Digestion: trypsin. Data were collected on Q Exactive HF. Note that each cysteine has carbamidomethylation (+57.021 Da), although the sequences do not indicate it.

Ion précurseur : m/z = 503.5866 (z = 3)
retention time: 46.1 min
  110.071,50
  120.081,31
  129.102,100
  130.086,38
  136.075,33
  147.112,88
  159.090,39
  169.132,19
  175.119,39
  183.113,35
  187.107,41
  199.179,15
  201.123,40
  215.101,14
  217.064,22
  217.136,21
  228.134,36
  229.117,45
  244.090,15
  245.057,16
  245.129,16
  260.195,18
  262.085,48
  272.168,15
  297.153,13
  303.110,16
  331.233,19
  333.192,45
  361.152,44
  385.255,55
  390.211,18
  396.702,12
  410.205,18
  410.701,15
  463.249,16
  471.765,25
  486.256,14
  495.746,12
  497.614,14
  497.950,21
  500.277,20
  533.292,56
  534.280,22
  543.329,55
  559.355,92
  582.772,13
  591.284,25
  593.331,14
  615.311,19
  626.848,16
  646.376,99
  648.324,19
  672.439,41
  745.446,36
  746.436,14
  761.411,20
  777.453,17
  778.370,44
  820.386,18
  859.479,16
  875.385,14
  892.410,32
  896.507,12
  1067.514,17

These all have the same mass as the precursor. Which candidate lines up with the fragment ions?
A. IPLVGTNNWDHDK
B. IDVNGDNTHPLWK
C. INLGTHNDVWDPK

IDVNGDNTHPLWK, candidate B. Matched b and y ions stand at 1 for A, 7 for B and 2 for C.

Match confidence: 99%
Annotation: [(110.071, "Imm-H"), (129.102, "y1-H2O"), (130.086, "y1-NH3"), (147.112, "y1"), (159.090, "Imm-W"), (201.123, "a2"), (229.117, "b2"), (272.168, "y4²⁺"), (333.192, "y2"), (534.280, "int HPLW"), (543.329, "y4"), (582.772, "y10-NH3²⁺"), (591.284, "y10²⁺"), (1067.514, "y9")]
Probably co-isolated: INYDDPLR [z=2] - y1 175.119, b2 228.134, y3 385.255, y5 615.311, y6 778.370, y7 892.410